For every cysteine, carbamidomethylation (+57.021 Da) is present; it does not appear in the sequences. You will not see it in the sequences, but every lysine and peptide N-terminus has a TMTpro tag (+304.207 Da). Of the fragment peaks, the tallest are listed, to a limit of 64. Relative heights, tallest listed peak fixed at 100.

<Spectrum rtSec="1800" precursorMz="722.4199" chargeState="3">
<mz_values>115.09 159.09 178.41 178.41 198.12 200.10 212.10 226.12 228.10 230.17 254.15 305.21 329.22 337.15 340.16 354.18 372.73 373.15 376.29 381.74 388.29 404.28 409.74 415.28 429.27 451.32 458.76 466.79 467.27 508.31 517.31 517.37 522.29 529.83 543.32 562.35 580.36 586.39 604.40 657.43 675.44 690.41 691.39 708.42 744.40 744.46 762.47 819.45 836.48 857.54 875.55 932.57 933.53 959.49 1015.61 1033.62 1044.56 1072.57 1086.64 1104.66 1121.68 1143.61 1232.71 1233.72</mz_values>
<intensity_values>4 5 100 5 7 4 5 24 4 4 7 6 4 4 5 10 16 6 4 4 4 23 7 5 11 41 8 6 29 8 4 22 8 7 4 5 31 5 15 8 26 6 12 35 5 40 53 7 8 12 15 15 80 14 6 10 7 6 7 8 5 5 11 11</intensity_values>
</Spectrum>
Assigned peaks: y_1 +K at 451.32, y_2 +E at 580.36, y_3 +Q at 708.42, y_4 +Q at 836.48, y_5 +P at 933.53, y_5^2 at 467.27, b_1 +V at 404.28, b_2 +I at 517.37, b_3 +S at 604.40, b_4 +A at 675.44, b_5 +S at 762.47, b_6 +L at 875.55, b_7 +G at 932.57, b_8 +T at 1033.62, b_9 +A at 1104.66, b_10 +Q at 1232.71, y_2-H2O at 562.35, y_3-H2O at 690.41, y_3-NH3 at 691.39, y_4-NH3 at 819.45, y_4-H2O^2 at 409.74, y_5-NH3^2 at 458.76, y_6-NH3 at 1044.56, y_6-H2O^2 at 522.29, b_3-H2O at 586.39, b_4-H2O at 657.43, b_5-H2O at 744.46, b_6-H2O at 857.54, b_8-H2O at 1015.61, b_9-H2O at 1086.64, a_1 at 376.29, QP-CO internal at 198.12, AQ internal at 200.10, QP internal at 226.12, QPQ internal at 354.18, tag ion at 305.21, b_10 M+1 at 1233.72
Sequences that fit:
1) VISASLGTAQPQQEK	99%
PTMs: only the fixed ones
Molecular formula: C82[13C]14H163N21[15N]4O30
Calculated mass: 2164.2349 Da
Intensity explained: 71%
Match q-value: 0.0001
Source protein: BRD4-interacting chromatin-remodeling complex-associated protein-like (BICRAL, Q6AI39)
Protein positions: 656-670
Neutral mass: 2164.238 Da
Residues whose order the peaks leave open: none

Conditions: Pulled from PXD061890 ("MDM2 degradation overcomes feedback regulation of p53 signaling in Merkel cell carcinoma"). The sample was prepared from Homo sapiens. The peptides result from digestion with trypsin. Instrument = Orbitrap Fusion Lumos; fragmentation = HCD.